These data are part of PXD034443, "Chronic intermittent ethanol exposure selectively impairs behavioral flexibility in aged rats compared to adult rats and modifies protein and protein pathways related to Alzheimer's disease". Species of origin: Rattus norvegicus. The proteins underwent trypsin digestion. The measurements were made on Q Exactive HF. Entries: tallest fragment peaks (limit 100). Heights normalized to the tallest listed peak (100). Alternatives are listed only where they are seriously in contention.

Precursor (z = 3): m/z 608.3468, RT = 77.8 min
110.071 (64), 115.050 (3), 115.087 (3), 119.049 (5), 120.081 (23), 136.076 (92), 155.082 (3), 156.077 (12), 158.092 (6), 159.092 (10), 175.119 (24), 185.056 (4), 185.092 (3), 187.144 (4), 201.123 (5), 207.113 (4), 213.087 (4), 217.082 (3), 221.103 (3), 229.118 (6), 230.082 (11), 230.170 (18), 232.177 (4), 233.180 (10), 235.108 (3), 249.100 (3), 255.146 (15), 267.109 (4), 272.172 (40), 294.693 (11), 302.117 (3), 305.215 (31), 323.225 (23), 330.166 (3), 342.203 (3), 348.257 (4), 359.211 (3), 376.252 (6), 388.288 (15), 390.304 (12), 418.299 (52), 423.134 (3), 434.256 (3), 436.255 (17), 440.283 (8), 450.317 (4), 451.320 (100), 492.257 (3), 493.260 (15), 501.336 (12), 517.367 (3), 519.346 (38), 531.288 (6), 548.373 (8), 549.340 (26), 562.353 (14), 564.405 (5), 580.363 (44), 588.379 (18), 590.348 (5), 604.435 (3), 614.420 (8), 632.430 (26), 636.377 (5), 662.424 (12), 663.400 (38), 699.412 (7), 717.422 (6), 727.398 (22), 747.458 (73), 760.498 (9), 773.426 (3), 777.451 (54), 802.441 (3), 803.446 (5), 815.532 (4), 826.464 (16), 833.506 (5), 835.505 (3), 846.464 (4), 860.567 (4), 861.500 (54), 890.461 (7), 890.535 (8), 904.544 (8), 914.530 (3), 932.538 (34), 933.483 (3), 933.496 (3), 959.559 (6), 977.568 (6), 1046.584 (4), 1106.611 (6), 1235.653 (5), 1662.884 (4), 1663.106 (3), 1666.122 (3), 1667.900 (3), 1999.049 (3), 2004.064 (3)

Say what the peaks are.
{"y1+ +K[+304.2071]": 451.320, "y2+ +H": 588.379, "y2++": 294.693, "y3+ +E": 717.422, "y3++": 359.211, "y4+ +E": 846.464, "y5+ +S": 933.496, "y6+ +L": 1046.584, "b1+ +[+304.2071]-M": 436.255, "b2+ +L": 549.340, "b3+ +L": 662.424, "b4+ +D": 777.451, "b5+ +L": 890.535, "b6+ +S": 977.568, "b7+ +E": 1106.611, "b8+ +E": 1235.653, "y3-H2O+": 699.412, "b6-H2O+": 959.559, "int. LSE": 330.166, "int. LLD": 342.203, "Imm-H": 110.071, "whole tag": 305.215}

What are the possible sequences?
[+304.2071]-MLLDLSEEHK[+304.2071]
ID confidence: 99%
Other candidates: none in contention